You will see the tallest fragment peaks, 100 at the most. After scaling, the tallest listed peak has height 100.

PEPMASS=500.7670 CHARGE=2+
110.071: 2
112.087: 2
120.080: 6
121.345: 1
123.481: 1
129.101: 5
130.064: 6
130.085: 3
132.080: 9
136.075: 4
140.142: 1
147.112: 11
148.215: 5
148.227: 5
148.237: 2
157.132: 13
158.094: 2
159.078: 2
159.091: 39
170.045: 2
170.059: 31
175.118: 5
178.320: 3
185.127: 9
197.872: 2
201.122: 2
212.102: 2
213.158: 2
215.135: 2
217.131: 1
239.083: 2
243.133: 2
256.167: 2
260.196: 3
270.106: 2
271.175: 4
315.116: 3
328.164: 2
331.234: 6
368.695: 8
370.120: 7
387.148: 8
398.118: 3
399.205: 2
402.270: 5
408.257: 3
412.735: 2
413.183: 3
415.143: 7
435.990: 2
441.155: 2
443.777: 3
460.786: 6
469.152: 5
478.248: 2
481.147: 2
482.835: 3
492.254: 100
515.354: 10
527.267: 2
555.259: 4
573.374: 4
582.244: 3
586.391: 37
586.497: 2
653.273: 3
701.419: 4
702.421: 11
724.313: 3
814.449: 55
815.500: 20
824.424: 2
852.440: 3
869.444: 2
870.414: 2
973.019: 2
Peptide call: WC(+125.05)ALAALK
Match confidence: very high
Chemical formula: C47H73N11O11S
Precursor mass error: -1.7 ppm
Intensity explained: 58%
Bonds covered: 7 of 7
Annotated peaks:
y1-H2O 129.101
y1-NH3 130.085
y1 147.112
int. AL-CO 157.132
Imm-W 159.091
int. AL 185.127
int. ALA 256.167
y2 260.196
y3 331.234
a2 387.148
y4 402.270
int. C(+125.05)AL 413.183
b2 415.143
parent-NH3^2+ 492.254
y5 515.354
y6 586.391
y7 814.449

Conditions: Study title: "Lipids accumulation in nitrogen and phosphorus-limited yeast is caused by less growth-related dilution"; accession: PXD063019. Species listed for the study: Yarrowia lipolytica and Rhodotorula toruloides. The sample: strain: IFO0880; material: cells; method: label-free data-dependent acquisition, Orbitrap Fusion Lumos. Enzymatic digestion was performed using trypsin. Precursors were fragmented using HCD.